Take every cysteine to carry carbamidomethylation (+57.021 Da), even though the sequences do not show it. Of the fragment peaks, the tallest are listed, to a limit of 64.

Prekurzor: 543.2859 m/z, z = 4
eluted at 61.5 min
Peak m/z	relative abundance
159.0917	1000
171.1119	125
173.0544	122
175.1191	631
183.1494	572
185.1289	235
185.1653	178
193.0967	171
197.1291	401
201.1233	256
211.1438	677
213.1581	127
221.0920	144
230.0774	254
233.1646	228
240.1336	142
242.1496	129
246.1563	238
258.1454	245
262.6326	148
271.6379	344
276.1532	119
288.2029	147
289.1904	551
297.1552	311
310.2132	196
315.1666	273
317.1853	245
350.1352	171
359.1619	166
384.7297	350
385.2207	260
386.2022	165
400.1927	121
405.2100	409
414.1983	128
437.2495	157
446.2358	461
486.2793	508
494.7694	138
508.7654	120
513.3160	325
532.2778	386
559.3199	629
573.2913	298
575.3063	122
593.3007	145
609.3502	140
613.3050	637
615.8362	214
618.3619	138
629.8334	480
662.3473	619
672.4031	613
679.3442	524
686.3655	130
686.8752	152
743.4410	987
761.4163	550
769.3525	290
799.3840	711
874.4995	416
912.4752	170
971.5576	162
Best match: RVEKPWGYELIWAHTER
Probability correct: 0.99
Also possible: none
PTMs: none; Elemental formula: C101H148N28O26; Theoretical neutral mass: 2169.1120 Da; Precursor mass error: +1.2 ppm; Bonds covered: 10 of 16; From protein: Cupin domain protein (MXAN_3503, Q1D6M6); Protein positions: 6-22; Protein's organism: Myxococcus xanthus; Observed mass: 2169.114 Da
Fragment annotation: y1 = 175.1191, y3 = 405.2100, y4++ = 271.6379, y5 = 613.3050, y6 = 799.3840, y6++ = 400.1927, y7 = 912.4752, b3 = 385.2207, b4 = 513.3160, b8++ = 508.7654, b9++ = 573.2913, b10++ = 629.8334, y4-H2O++ = 262.6326, internal GYE = 350.1352, imm(W) = 159.0917
Likely co-fragmented peptide: GDGLALLAEAR, 2+, precursor 543.30. Ions: b2 = 173.0544, b3 = 230.0774, y2 = 246.1563, b5 = 414.1983, y4 = 446.2358, y5 = 559.3199, y6 = 672.4031, y7 = 743.4410

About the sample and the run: This one is from Myxococcus xanthus DK 1622. Recorded for this sample: strain: DK1622 derivative. Proteins were subjected to digestion with trypsin. Acquisition instrument: Q Exactive.